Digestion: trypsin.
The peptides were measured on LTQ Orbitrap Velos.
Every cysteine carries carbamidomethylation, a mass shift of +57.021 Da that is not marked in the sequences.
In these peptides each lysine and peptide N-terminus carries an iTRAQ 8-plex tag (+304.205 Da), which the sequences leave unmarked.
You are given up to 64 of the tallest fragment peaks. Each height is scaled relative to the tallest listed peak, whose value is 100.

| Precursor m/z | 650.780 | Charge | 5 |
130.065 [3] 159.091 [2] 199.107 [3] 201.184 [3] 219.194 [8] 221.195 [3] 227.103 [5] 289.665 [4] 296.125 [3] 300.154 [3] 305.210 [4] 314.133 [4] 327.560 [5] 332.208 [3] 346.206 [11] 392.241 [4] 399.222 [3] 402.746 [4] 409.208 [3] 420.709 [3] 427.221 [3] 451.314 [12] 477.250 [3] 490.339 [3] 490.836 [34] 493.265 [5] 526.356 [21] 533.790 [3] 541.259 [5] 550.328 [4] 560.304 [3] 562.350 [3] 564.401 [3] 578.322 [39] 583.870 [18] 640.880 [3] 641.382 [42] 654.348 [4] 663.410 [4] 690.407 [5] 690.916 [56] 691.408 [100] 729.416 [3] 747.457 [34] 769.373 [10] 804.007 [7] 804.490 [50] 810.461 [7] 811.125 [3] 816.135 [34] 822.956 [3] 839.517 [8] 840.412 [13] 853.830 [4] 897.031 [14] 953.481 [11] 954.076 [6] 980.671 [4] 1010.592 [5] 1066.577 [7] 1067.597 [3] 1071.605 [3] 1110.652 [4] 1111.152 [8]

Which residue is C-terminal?
Lysine, written K.

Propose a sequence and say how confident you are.
SWILPESLNLDALLVDDAPKK
Posterior probability: 99%

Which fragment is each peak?
imm. W: 159.091
int(PE-28): 199.107
int(PE): 227.103
int(PES-18): 296.125
int(LDA): 300.154
cleaved tag: 305.210
int(PES): 314.133
y3^3+: 327.560
b1: 392.241
y1: 451.314
y3^2+: 490.836
y4^2+: 526.356
int(PESLN): 541.259
a2: 550.328
b2: 578.322
y5^2+: 583.870
y6^2+: 641.382
a3: 663.410
y7^2+: 690.916
b3: 691.408
y8^2+: 747.457
y9^2+: 804.007
b4: 804.490
y17^3+: 816.135
y10^2+: 839.517
y18^3+: 853.830
y11^2+: 897.031
y3: 980.671
y13^2+: 1010.592
y15^2+: 1110.652
y15^2+ iso1: 1111.152

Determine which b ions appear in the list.
b1, b2, b3 and b4.

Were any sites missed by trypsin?
Count: 1. Location: after K20.